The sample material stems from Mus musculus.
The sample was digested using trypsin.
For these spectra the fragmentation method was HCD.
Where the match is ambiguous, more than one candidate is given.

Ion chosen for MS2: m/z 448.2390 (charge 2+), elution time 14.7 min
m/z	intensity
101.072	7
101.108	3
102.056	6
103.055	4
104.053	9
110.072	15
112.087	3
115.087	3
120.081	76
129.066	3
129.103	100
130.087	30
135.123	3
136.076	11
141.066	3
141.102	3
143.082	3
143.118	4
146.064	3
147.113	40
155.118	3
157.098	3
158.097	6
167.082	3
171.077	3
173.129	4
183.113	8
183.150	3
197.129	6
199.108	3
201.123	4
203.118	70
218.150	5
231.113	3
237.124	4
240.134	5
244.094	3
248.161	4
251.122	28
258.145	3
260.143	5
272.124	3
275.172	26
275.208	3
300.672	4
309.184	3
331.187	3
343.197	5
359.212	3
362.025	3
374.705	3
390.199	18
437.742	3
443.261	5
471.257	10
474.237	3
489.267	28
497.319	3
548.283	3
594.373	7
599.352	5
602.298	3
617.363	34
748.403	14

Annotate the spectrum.
101.07: int GA-CO, 101.11: imm K, 104.05: imm M, 120.08: imm F, 129.07: int GA, 129.10: y1-H2O, 130.09: y1-NH3, 147.11: y1, 201.12: y2-NH3, 218.15: y2, 244.09: int DGA, 251.12: a2, 258.15: y3-NH3, 260.14: int MK, 272.12: int VDG, 275.17: y3, 300.67: y6-NH3²⁺, 309.18: y6²⁺, 343.20: int KVD, 359.21: int MKV, 374.71: y7²⁺, 390.20: y4, 471.26: y5-H2O, 474.24: int MKVD, 489.27: y5, 599.35: y6-H2O, 617.36: y6, 748.40: y7

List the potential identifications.
FMKVDGAK, probability 99%

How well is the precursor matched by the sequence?
Calculation gives m/z 448.2389, hence an error of +0.1 ppm.

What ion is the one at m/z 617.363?
m/z 617.363 = y6; the last 6 residues (KVDGAK), charge 1+.